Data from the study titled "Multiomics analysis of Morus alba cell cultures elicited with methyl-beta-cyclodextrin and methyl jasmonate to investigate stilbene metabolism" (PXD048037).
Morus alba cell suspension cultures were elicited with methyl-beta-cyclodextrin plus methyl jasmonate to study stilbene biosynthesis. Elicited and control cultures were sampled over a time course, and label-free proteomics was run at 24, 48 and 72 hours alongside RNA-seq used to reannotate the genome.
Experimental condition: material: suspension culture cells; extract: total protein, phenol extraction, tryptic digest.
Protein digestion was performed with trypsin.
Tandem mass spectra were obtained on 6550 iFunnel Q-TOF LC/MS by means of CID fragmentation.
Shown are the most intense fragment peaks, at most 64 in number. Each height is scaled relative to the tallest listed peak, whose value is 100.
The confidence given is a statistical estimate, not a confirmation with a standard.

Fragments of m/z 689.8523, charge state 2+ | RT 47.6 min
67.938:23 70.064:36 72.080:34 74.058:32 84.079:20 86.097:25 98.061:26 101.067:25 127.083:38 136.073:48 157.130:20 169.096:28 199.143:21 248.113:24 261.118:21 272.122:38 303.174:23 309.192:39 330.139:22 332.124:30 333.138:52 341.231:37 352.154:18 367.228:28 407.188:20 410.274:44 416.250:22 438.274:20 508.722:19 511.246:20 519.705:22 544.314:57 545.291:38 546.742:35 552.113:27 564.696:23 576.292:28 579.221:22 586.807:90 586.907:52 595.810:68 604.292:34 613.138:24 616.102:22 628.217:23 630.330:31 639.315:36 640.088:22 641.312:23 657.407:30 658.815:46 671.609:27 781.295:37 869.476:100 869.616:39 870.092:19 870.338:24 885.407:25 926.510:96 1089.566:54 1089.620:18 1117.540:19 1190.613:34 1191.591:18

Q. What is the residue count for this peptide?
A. 12 residues.

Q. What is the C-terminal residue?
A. R, that is, arginine.

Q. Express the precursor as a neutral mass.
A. A neutral mass of 1377.690 Da follows from (m/z − 1.00728) × 2.

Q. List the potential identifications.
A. TSTYGPDIQQLR (almost certain)

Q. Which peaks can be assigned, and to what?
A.
Imm-P 70.064
Imm-T 74.058
Imm-L/I 86.097
Imm-Y 136.073
b(3)-H2O 272.122
y(4) 544.314
y(9)++ 545.291
y(10)-H2O++ 586.807
y(10)++ 595.810
y(11)-H2O++ 630.330
y(11)++ 639.315
y(5) 657.407
y(7) 869.476
y(8) 926.510
y(9) 1089.566
y(10) 1190.613

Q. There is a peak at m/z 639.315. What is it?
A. m/z 639.315 represents y(11)++, namely the last 11 residues (STYGPDIQQLR), charge 2+.

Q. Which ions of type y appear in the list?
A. y4, y5, y7, y8, y9, y10 and y11.

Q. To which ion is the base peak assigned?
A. m/z 869.476 is identified as y(7), representing the last 7 residues (PDIQQLR), charge 1+.

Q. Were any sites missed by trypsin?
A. It has none.